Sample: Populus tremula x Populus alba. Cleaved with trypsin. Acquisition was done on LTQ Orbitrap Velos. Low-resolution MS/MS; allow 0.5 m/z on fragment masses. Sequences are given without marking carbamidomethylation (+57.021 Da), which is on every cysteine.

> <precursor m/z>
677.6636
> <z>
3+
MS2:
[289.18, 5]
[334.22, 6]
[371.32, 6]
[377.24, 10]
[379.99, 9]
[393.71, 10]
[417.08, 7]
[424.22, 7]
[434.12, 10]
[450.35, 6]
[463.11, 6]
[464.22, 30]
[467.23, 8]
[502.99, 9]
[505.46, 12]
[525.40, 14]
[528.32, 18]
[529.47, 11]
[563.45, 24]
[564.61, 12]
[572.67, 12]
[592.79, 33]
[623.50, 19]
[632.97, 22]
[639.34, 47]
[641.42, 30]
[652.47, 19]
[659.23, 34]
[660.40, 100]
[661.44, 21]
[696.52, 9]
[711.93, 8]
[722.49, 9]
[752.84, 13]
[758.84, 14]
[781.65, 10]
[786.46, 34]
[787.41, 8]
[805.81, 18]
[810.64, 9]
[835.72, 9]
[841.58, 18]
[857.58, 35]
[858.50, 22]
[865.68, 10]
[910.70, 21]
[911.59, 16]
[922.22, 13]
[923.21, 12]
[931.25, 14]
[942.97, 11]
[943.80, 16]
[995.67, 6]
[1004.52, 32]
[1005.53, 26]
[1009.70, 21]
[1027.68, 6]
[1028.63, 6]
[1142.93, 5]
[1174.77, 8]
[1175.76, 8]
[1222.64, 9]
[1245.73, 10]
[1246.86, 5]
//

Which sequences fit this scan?
1. VAIDEIAESVM(ox)AFNTNYK [confident]

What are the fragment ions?
371.32 a4, 393.71 y6++, 424.22 y3, 502.99 y8++, 505.46 b10-H2O++, 525.40 y4, 528.32 b5, 623.50 b12++ or b6-H2O, 639.34 y5, 641.42 b6, 660.40 y11++, 752.84 y13++, 786.46 y6, 787.41 y6 isotope, 841.58 b8, 857.58 y7, 858.50 y7 isotope, 931.25 y16++, 942.97 b17++, 1004.52 y8, 1027.68 b10, 1174.77 b11, 1245.73 b12, 1246.86 b12 isotope

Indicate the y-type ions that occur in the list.
y3, y4, y5, y6, y7, y8, y11, y13 and y16.

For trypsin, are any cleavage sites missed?
None present.